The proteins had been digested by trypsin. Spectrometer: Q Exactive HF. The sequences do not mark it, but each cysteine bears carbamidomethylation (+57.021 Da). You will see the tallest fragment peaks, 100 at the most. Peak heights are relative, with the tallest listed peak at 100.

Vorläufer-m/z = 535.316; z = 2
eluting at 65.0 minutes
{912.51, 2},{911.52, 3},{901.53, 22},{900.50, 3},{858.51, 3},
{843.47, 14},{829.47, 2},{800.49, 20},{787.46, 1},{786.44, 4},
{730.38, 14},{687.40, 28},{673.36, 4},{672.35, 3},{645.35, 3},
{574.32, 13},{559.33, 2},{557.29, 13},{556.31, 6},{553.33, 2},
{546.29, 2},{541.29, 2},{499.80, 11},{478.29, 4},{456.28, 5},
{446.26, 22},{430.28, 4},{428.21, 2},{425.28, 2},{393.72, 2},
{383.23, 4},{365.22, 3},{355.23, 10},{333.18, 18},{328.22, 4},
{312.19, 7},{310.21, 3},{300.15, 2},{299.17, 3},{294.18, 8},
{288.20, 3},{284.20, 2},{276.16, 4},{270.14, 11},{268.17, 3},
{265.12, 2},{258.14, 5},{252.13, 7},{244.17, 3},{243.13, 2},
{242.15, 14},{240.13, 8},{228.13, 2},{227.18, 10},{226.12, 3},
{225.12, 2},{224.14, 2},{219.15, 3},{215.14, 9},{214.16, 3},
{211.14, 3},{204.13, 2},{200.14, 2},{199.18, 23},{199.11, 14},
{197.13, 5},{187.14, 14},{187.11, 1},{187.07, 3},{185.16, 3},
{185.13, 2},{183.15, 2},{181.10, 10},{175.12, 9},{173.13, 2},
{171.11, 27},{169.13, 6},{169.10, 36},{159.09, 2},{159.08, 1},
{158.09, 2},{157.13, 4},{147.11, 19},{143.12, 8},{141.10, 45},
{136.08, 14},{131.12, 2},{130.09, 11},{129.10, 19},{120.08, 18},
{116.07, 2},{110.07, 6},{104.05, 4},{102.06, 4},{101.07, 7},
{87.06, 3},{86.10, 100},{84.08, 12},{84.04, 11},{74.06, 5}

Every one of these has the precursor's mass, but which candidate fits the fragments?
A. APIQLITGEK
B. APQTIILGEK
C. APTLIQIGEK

Option C.

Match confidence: 99%
Explained peaks: 74.06 = Imm-T | 84.04 = Imm-E-H2O | 84.08 = Imm-K-NH3 | 86.10 = Imm-L/I | 101.07 = Imm-Q | 102.06 = Imm-E | 129.10 = y1-H2O | 130.09 = y1-NH3 | 141.10 = a2 | 143.12 = int. IG-CO | 147.11 = y1 | 159.08 = int. GE-CO | 169.10 = b2 | 171.11 = int. IG | 181.10 = int. PT-H2O | 187.07 = int. GE | 187.14 = int. TL-CO | 197.13 = int. TL-H2O | 199.11 = int. PT | 199.18 = int. LI-CO | 215.14 = int. TL | 227.18 = int. LI | 242.15 = a3 | 252.13 = b3-H2O | 258.14 = y2-H2O | 270.14 = b3 | 276.16 = y2 | 294.18 = int. PTL-H2O | 299.17 = int. QIG | 300.15 = int. IGE | 310.21 = int. TLI-H2O | 312.19 = int. PTL | 328.22 = int. TLI | 333.18 = y3 | 355.23 = a4 | 365.22 = b4-H2O | 383.23 = b4 | 425.28 = int. PTLI | 428.21 = int. QIGE | 446.26 = y4 | 456.28 = int. TLIQ | 499.80 = y9^2 | 553.33 = int. PTLIQ | 556.31 = y5-H2O | 557.29 = y5-NH3 | 574.32 = y5 | 687.40 = y6 | 800.49 = y7 | 901.53 = y8